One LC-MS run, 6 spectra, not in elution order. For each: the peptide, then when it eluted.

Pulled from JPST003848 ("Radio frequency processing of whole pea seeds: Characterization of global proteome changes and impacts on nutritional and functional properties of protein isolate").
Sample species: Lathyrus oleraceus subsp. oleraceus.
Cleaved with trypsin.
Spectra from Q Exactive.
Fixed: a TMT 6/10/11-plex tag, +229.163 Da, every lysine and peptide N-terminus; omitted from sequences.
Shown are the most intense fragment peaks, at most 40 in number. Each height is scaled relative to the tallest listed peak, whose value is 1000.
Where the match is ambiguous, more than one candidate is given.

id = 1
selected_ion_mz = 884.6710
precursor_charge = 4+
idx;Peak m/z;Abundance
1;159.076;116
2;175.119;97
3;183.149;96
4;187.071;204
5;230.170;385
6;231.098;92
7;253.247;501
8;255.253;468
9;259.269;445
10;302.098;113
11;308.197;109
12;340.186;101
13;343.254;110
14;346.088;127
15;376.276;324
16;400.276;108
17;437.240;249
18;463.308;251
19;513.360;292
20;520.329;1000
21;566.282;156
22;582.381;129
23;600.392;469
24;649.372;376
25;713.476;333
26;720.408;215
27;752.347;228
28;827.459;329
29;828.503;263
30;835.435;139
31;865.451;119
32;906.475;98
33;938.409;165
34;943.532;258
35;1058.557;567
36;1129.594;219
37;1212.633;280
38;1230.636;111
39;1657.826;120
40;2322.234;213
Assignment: LGLSIDDDATEADADM(ox)PPLEEADADAEGSK, high, 99%
Fragment assignments:
mz,ion
159.08,internal DA-CO
187.07,internal DA
230.17,cleaved tag
231.10,internal TE
302.10,internal DDA
308.20,internal PPL
340.19,internal PLE
343.25,b1
346.09,internal DDD
376.28,y1
400.28,b2
437.24,internal PPLE
463.31,y2
513.36,b3
520.33,y3
566.28,internal PPLEE
582.38,b4-H2O
600.39,b4
649.37,y4
713.48,b5
720.41,y5
828.50,b6
835.44,y6
906.48,y7
943.53,b7
1058.56,b8
1129.59,b9
1212.63,b10-H2O
1230.64,b10
1657.83,y14
Recorded at 71.7 min

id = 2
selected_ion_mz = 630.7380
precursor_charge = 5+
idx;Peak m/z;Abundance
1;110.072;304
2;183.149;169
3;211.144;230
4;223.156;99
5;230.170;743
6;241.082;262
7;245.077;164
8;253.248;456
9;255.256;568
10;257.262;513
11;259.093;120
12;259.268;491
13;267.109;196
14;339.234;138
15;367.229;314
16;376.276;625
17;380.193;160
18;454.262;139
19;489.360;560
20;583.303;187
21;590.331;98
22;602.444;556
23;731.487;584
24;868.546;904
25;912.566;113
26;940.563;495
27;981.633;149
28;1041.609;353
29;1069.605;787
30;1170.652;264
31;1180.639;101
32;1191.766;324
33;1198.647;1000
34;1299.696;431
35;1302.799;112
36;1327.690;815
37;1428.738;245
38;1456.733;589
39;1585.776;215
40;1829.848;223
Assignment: HSEKEEEEEEDEPLIHEIIK, high, 99%
Fragment assignments:
mz,ion
110.07,Imm-H
183.15,internal PL-CO
211.14,internal PL
230.17,cleaved tag
241.08,internal EE-H2O
245.08,internal ED
259.09,internal EE
267.11,internal HE
339.23,a1
367.23,b1
376.28,y1
380.19,internal IHE
454.26,b2
489.36,y2
583.30,b3
590.33,internal PLIHE
602.44,y3
731.49,y4
868.55,y5
912.57,a4
940.56,b4
981.63,y6
1041.61,a5
1069.61,b5
1170.65,a6
1180.64,b6-H2O
1191.77,y8
1198.65,b6
1299.70,a7
1302.80,y9-H2O
1327.69,b7
1428.74,a8
1456.73,b8
1585.78,b9
1829.85,b11
Recorded at 51.5 min

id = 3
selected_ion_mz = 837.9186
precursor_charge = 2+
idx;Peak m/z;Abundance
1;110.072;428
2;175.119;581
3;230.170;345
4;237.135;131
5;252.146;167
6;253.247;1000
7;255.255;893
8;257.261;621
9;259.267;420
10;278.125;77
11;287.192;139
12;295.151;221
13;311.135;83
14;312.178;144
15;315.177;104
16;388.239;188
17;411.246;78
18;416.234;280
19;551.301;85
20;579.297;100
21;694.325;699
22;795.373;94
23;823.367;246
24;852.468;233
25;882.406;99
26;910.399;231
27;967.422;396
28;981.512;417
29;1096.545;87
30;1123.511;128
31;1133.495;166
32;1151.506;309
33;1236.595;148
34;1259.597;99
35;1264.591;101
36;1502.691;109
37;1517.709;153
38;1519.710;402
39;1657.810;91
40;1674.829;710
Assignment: GEYDESGPSIVHR, high, 99%
Fragment assignments:
mz,ion
110.07,Imm-H
175.12,y1
230.17,cleaved tag
237.14,internal VH
287.19,b1
295.15,y2-NH3
312.18,y2
388.24,a2
411.25,y3
416.23,b2
551.30,a3
579.30,b3
694.33,b4
795.37,a5
823.37,b5
852.47,y8
882.41,a6
910.40,b6
967.42,b7
981.51,y9
1096.55,y10
1123.51,a9
1133.50,b9-H2O
1151.51,b9
1236.60,a10
1259.60,y11
1264.59,b10
1674.83,precursor
Recorded at 32.2 min

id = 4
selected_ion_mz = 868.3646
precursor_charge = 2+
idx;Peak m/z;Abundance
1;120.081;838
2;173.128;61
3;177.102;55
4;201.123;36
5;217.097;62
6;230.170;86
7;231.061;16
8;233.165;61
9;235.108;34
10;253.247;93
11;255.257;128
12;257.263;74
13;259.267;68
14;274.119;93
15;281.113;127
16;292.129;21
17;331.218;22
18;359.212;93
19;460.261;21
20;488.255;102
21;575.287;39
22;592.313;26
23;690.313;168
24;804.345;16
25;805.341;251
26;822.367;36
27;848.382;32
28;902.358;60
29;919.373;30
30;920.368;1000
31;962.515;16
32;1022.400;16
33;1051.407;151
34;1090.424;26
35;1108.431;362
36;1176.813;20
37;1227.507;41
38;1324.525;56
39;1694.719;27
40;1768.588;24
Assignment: EESDDDMGFSLFD, high, 99%
Fragment assignments:
mz,ion
120.08,Imm-F
173.13,internal SL-CO
201.12,internal SL
217.10,internal FS-H2O
230.17,cleaved tag
231.06,internal DD
235.11,internal FS
274.12,internal GFS-H2O
281.11,y2
292.13,internal GFS
331.22,a1
359.21,b1
460.26,a2
488.26,b2
575.29,b3
690.31,b4
805.34,b5
902.36,b6-H2O
920.37,b6
1051.41,b7
1090.42,b8-H2O
1108.43,b8
1324.53,b10-H2O
Recorded at 83.6 min

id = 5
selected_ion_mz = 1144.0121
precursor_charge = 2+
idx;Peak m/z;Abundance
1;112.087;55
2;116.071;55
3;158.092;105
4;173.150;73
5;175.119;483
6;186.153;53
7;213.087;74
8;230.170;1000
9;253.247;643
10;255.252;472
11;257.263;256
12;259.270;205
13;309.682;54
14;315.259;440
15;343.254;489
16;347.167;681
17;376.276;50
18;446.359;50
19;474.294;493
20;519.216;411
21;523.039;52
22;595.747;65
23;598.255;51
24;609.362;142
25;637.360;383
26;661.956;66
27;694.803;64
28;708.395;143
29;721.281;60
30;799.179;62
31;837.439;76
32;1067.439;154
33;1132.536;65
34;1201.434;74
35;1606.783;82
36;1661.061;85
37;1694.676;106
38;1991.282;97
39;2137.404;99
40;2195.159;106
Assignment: IMYAENGPDFGAASDGDGDR, high, 99%
Fragment assignments:
mz,ion
112.09,Imm-R-NH3
158.09,y1-NH3
175.12,y1
213.09,internal PD
230.17,cleaved tag
315.26,a1
343.25,b1
347.17,y3
474.29,b2
519.22,y5
609.36,a3
637.36,b3
708.40,b4
721.28,y7
837.44,b5
1067.44,y11
Recorded at 56.7 min

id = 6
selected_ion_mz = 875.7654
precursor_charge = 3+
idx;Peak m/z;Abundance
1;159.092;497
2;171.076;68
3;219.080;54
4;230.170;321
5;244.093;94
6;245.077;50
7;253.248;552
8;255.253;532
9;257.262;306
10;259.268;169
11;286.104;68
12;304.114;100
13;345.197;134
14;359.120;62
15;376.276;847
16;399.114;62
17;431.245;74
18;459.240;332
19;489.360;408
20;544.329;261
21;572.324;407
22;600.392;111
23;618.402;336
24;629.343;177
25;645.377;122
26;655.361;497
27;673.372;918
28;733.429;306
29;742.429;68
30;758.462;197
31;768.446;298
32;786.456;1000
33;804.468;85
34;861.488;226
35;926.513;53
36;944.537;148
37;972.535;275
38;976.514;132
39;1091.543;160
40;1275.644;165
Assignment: DNLTLWTSDMQDDGADEIK, high, 99%
Fragment assignments:
mz,ion
159.09,Imm-W
230.17,cleaved tag
244.09,internal QD
245.08,internal DE
286.10,internal TSD-H2O
304.11,internal TSD
345.20,b1
359.12,internal QDD
376.28,y1
431.25,y6++
459.24,b2
489.36,y2
544.33,a3
572.32,b3
600.39,y3-H2O
618.40,y3
645.38,a4
655.36,b4-H2O
673.37,b4
733.43,y4
758.46,a5
768.45,b5-H2O
786.46,b5
804.47,y5
861.49,y6
944.54,a6
972.54,b6
976.51,y7
1091.54,y8
1275.64,b9
Recorded at 72.3 min